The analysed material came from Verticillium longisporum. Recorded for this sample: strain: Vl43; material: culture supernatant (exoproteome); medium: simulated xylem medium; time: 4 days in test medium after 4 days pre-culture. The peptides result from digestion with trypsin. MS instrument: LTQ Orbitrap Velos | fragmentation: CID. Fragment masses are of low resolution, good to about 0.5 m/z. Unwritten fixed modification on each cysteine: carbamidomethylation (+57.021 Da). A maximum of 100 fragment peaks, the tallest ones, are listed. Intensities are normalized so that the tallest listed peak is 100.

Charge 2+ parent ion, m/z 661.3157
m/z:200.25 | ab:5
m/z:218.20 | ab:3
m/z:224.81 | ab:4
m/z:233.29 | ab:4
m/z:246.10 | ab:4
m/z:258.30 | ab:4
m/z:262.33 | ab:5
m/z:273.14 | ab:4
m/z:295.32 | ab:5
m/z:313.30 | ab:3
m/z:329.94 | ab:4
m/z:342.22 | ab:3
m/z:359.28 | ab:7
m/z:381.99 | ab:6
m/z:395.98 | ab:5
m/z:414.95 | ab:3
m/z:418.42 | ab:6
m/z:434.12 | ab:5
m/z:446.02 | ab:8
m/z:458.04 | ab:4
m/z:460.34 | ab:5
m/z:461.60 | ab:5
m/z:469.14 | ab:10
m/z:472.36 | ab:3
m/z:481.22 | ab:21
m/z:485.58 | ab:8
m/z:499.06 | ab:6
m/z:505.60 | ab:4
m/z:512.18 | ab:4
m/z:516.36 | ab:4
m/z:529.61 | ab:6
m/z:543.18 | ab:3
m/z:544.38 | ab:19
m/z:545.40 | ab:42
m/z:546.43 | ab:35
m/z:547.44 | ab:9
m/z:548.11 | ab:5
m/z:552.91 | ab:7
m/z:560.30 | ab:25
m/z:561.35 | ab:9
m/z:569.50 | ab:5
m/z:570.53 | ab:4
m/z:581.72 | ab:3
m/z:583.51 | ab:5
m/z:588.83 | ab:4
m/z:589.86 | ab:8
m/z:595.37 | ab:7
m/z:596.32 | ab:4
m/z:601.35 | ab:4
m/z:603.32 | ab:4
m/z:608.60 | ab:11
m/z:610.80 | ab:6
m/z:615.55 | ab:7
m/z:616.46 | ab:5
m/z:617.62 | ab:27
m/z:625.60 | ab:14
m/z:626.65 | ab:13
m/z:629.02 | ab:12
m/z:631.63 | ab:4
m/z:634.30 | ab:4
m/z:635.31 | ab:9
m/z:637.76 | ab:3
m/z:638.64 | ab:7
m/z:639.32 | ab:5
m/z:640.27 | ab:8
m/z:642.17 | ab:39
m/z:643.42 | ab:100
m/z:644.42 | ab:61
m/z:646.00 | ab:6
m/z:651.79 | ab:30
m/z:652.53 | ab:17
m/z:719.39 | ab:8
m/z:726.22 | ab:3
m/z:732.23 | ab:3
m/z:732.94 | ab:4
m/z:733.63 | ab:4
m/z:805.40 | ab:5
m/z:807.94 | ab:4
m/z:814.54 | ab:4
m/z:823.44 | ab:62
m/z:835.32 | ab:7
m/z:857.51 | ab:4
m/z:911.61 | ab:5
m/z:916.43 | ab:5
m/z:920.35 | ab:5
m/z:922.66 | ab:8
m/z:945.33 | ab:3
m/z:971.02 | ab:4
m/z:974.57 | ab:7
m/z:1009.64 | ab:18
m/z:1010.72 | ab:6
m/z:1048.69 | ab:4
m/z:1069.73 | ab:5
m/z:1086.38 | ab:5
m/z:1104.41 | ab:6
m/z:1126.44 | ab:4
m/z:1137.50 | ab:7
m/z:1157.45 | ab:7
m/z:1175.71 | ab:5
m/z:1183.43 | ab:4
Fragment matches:
- 218.20: y2
- 481.22: b5-H2O
- 560.30: y10-H2O(2+)
- 617.62: y11(2+)
- 642.17: b6-NH3
- 652.53: p-H2O(2+)
- 805.40: y7-H2O
- 823.44: y7
- 920.35: b8
- 1009.64: y9
- 1010.72: y9+i
- 1086.38: b10-H2O
- 1104.41: b10
- 1137.50: y10
- 1157.45: b11-H2O
Candidates, best first:
  SPQSVCCTALAK, probability 99%
Modified residues: only the fixed ones
Calculated mass: 1320.6166 Da
Precursor mass error: +0.2 ppm
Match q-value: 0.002
Protein match: FAD-binding PCMH-type domain-containing protein (BN1708_012412, A0A0G4L9E9)
Organism: Verticillium longisporum
Neutral mass: 1320.617 Da
Order taken from the database: S4-V5, C6-T8, A9-L10, A11-K12